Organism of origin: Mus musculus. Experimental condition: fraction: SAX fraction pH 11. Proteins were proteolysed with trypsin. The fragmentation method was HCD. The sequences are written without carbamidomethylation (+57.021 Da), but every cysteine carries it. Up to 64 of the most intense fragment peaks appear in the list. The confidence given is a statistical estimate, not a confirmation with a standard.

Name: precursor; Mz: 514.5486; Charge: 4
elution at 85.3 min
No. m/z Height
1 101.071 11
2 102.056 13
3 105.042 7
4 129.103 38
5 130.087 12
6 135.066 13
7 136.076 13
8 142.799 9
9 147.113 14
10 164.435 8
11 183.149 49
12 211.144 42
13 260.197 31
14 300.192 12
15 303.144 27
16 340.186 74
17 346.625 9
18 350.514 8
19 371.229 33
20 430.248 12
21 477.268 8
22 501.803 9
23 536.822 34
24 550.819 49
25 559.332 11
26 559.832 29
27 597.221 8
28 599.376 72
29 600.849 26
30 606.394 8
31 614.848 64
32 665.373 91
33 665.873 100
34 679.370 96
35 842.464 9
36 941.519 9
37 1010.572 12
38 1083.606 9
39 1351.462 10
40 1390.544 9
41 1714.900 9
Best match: YRVGLNRVAAQEVPIEIK [0.90]
Modified residues: none | Cleavages seen: 7 of 17 | Protein match: Acyl-coenzyme A thioesterase 8 (Acot8, P58137) | Residues: 172-189 | Taxon: Mus musculus | Residues whose order the peaks leave open: Y1-R7, V8-A10, P14-E16
Peak assignments: 101.071 = immonium Q | 102.056 = immonium E | 129.103 = y1-H2O | 130.087 = y1-NH3 | 136.076 = immonium Y | 147.113 = y1 | 183.149 = int(PI-CO) | 211.144 = int(PI) | 260.197 = y2 | 300.192 = y5^2 | 303.144 = b2-NH3 | 340.186 = int(PIE) | 371.229 = y3-H2O | 430.248 = b7^2 | 550.819 = b10^2 | 599.376 = y5 | 614.848 = b11^2 | 679.370 = b12^2 | 842.464 = b7-NH3 | 1083.606 = b10-NH3